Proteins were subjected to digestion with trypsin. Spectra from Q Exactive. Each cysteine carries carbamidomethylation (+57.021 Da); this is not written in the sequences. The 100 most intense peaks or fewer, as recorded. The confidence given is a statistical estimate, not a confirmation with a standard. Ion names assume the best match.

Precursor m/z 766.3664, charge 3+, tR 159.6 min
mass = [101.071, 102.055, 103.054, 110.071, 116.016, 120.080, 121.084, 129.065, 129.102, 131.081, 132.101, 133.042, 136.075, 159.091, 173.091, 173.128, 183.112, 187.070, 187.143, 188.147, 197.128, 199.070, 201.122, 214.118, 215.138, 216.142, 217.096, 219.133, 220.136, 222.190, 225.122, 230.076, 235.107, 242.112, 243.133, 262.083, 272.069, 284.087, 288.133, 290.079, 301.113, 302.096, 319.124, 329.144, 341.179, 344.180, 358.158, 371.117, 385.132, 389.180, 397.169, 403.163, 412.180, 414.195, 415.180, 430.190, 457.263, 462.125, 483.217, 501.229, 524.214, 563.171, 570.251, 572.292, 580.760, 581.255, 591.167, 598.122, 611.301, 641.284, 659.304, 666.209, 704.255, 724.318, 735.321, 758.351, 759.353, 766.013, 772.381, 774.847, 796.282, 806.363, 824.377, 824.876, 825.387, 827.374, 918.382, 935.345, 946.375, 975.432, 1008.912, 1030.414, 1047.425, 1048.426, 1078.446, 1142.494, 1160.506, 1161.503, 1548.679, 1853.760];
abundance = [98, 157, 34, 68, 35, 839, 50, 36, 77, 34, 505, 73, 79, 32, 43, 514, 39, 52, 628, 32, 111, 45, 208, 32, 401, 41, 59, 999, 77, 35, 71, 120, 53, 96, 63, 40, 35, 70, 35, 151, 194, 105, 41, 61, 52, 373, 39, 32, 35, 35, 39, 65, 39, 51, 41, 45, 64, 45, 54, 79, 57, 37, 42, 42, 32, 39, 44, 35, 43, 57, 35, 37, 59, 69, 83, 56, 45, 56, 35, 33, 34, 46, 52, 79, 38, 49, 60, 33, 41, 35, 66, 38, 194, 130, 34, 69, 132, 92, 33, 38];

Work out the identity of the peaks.
132.101 (y1) | 219.133 (y2) | 215.138 (b2) | 344.180 (b3) | 457.263 (b4) | 572.292 (b5) | 758.351 (b7) | 918.382 (b8) | 1047.425 (b9) | 1160.506 (b10) | 201.122 (y2-H2O) | 197.128 (b2-H2O) | 611.301 (b6-H2O) | 1142.494 (b10-H2O) | 1548.679 (b14-H2O) | 187.143 (a2) | 173.091 (AT internal) | 187.070 (GE internal) | 214.118 (VN internal) | 217.096 (FS-H2O internal) | 225.122 (LE-H2O internal) | 230.076 (ND internal) | 235.107 (FS internal) | 243.133 (LE internal) | 262.083 (EC-CO internal) | 272.069 (EC-H2O internal) | 284.087 (DGE-H2O internal) | 290.079 (EC internal) | 301.113 (NDA internal) | 302.096 (DGE internal) | 329.144 (VND internal) | 358.158 (EID internal) | 403.163 (CEI internal) | 414.195 (NDAI internal) | 415.180 (EIDG internal) | 430.190 (TVND internal) | 462.125 (DGEC internal) | 102.055 (immonium E) | 120.080 (immonium F) | 133.042 (immonium C(cam)) | 121.084 (immonium F 13C) | 188.147 (a2 13C) | 216.142 (b2 13C) | 220.136 (y2 13C) | 759.353 (b7 13C) | 1048.426 (b9 13C) | 1161.503 (b10 13C)

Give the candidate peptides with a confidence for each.
TLEIDGECEIFSATVNDAISI
Reliability: 0.99
Not ruled out: nothing close

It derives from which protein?
Galectin (Bma-lec-5, A0A1I9G281), residues 293 to 313.